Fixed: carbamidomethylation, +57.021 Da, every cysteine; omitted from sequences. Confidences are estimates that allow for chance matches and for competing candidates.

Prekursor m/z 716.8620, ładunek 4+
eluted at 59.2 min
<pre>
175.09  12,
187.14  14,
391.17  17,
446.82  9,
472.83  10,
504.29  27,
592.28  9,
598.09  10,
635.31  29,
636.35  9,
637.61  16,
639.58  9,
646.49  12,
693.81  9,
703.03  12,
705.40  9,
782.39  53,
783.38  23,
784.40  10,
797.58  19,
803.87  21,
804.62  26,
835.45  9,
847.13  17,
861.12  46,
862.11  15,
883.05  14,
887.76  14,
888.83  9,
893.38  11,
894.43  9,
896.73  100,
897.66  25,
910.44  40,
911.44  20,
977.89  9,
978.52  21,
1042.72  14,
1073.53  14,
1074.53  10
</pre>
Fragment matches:
y1 175.09
y3 391.17
y4 504.29
y5 635.31
y6 782.39
y7 910.44
y8 1073.53
b8++ 472.83
b11++ 646.49
b12++ 703.03
b14++ 803.87
b15++ 861.12
b16++ 896.73
b16+++ 598.09
b17++ 977.89
y7-NH3 893.38
y5 M+1 636.35
y6 M+1 783.38
y7 M+1 911.44
y8 M+1 1074.53
Top hit: KRQEAPPHIFSISDNAYQFMLTDR
How sure: 99%
Modifications: none
Molecular formula: C127H194N36O38S
Matched intensity: 64%
Order not fixed by the main ion series: K1-H8, I9-S11, S13-D14, T22-D23

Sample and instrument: Material from Homo sapiens was analysed. Conditions of this sample: material: skeletal muscle biopsy; clinical group: healthy (no neuromuscular disorder); extract: whole tissue protein lysate, tryptic digest. Digest: trypsin. Note that the data were acquired on Orbitrap Fusion Lumos with HCD fragmentation. Fragment m/z values are accurate only to about 0.5.